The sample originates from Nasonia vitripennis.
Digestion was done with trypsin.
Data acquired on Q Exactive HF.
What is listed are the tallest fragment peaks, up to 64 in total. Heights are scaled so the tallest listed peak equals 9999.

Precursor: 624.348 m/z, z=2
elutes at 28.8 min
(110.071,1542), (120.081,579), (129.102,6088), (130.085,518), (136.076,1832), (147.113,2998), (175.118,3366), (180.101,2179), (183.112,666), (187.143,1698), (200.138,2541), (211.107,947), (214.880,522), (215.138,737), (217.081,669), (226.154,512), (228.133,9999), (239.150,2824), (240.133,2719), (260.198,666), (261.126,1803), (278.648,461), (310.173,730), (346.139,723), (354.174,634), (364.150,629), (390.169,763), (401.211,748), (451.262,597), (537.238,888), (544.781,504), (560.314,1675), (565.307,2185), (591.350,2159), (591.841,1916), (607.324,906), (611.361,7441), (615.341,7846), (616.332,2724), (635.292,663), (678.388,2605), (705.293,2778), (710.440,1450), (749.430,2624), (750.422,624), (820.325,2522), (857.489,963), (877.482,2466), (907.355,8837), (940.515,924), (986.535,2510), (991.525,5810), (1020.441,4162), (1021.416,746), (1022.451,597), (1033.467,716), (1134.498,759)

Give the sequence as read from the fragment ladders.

Precursor m/z = 624.348, charge = 2+, neutral mass = 1246.681 Da.

With water plus a proton (19.018) as the starting point, the y ladder from the C-terminus reads:
y1 175.118: +156.100 = R
y3 451.262: +276.144 = a gap, perhaps L/I + Y
y4 565.307: +114.045 = N
y5 678.388: +113.081 = L/I
y6 749.430: +71.042 = A
y7 877.482: +128.052 = Q
y8 991.525: +114.043 = N
MH+ - last y ion: 256.16 = a gap, perhaps K + Q

These singly charged ions give only part of the sequence: <gap 256.16>NQALN<gap 276.144>R. I and L are not distinguished.

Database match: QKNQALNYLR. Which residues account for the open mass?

The gap of 256.16 is QK, calculated 256.154.
The gap of 276.144 is YL, calculated 276.147.
The whole peptide comes to 1246.678 Da, against 1246.681 measured.

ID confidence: 99%
Fragment annotation: 136.076 imm(Y), 175.118 y1, 239.150 b2-H2O, 240.133 b2-NH3, 354.174 b3-NH3, 451.262 y3, 560.314 y9^2, 565.307 y4, 615.341 precursor-H2O^2, 678.388 y5, 749.430 y6, 877.482 y7, 991.525 y8
Probable co-eluting peptide: LM(ox)EFVPPNKR, 2+, precursor 623.83. Ions: 261.126 b2, 390.169 b3, 537.238 b4, 611.361 y5, 857.489 y7, 986.535 y8